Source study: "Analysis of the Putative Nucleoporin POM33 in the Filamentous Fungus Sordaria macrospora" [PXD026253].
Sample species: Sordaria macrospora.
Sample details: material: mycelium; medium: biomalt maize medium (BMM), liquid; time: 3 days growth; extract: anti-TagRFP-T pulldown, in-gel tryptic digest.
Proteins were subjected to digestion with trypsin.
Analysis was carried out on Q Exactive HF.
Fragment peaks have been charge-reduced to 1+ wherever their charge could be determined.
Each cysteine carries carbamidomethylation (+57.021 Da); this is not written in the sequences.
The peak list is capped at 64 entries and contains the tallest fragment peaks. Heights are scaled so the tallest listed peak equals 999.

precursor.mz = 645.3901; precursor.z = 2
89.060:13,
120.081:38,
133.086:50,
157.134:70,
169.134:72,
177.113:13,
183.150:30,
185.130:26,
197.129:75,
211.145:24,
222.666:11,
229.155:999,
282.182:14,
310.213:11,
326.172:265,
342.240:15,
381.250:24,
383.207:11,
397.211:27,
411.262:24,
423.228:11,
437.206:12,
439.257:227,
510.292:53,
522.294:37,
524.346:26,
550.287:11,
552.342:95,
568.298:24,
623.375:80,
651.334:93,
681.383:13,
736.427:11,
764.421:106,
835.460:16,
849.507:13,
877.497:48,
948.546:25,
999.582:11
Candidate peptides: {"ALPVEPVELLPL": 0.99}
Chemical formula: C62H104N12O17
Calculated monoisotopic mass: 1288.7642 Da
Share of listed intensity explained: 79%
Bonds covered: 7 of 11
Protein match: Spermine/spermidine synthase family protein (SMACR_03851, A0A8S8ZEQ9)
Location: 119-130
Species: Sordaria macrospora
Measured neutral mass: 1288.766 Da
Peptide ends: one end was not made by the enzyme
Fragment assignments:
y_2 229.155
y_3 342.240
b_2 185.130
b_3 282.182
b_4 381.250
b_5 510.292
b_8 835.460
b_9 948.546
y_2-H2O 211.145
a_2 157.134
int. PV-CO 169.134
int. PV 197.129
int. LPV 310.213
int. PVE 326.172
int. PVEP 423.228
int. LPVE 439.257
int. PVEPV 522.294
int. PVELL 552.342
int. PVEPVE 651.334